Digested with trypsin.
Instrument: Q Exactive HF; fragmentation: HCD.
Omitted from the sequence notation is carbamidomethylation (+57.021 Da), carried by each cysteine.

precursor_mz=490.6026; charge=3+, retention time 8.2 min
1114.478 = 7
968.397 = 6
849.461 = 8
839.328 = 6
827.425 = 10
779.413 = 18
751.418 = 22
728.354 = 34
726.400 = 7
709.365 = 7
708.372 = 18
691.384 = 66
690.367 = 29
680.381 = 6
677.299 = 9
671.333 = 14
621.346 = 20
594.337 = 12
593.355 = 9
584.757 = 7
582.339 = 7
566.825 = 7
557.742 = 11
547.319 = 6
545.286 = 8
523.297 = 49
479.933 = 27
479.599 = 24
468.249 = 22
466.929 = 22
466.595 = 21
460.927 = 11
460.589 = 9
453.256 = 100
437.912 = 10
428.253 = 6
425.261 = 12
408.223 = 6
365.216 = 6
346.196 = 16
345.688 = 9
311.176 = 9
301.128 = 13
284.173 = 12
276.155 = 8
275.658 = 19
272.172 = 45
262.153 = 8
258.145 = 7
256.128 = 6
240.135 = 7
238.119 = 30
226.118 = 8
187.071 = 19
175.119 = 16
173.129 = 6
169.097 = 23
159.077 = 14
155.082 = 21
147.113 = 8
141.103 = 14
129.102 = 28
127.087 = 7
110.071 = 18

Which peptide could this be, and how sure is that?
RGAPAPASAPAPAAHK (high, 99%)

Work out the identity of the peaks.
453.26,b(5)
691.38,y(7)
523.30,y(5)
238.12,int PAS-H2O
690.37,b(8)-H2O
129.10,y(1)-H2O
751.42,a(9)
621.35,b(7)
275.66,b(6)(2+)
110.07,H immonium
708.37,b(8)
779.41,b(9)
346.20,y(7)(2+)
425.26,a(5)
594.34,y(6)
284.17,y(2)
345.69,b(8)-H2O(2+)
311.18,b(7)(2+)
545.29,int PAPAAH
226.12,int GAP
262.15,y(5)(2+)
147.11,y(1)
849.46,y(9)
240.14,int APA
408.22,int PAPAA
680.38,a(8)
256.13,int PAS

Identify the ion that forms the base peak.
The peak at m/z 453.256 comes from b(5), that is, the first 5 residues (RGAPA), charge 1+.